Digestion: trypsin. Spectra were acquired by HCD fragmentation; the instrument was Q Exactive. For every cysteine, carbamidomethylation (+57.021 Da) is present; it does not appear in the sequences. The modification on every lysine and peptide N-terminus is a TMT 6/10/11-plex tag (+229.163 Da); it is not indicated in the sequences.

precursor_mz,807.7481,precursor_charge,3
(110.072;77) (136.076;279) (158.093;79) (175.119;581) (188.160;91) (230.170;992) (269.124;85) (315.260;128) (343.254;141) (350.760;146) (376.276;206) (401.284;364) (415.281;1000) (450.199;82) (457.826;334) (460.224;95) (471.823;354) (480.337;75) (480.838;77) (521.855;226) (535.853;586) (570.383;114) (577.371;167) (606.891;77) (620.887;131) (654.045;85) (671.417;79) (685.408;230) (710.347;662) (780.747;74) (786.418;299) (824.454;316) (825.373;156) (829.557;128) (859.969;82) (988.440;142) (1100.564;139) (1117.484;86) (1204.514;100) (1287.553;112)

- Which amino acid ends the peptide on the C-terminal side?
  Arginine, symbol R.

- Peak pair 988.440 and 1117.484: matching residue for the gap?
  For a gap of 129.044, the match is glutamate (E), with residue mass 129.043.

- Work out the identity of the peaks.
  y1 (175.119) | y6 (710.347) | y7 (825.373) | y8 (988.440) | y9 (1117.484) | y10 (1204.514) | b1 (343.254) | b2^2 (350.760) | b3 (829.557) | b3^2 (415.281) | b4^2 (471.823) | b5^2 (535.853) | y1-17 (158.093) | y3-17 (450.199) | y11-64 (1287.553) | a1 (315.260) | p-64^3 (786.418) | immonium Y (136.076) | cleaved tag (230.170)

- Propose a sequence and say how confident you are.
  LKEIQM[Oxidation]SEYDAATYER, 90%

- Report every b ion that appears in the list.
  b1, b2, b3, b4 and b5.

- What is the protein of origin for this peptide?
  von Willebrand factor A domain-containing protein 8 (Vwa8, Q8CC88), residues 1627 to 1642.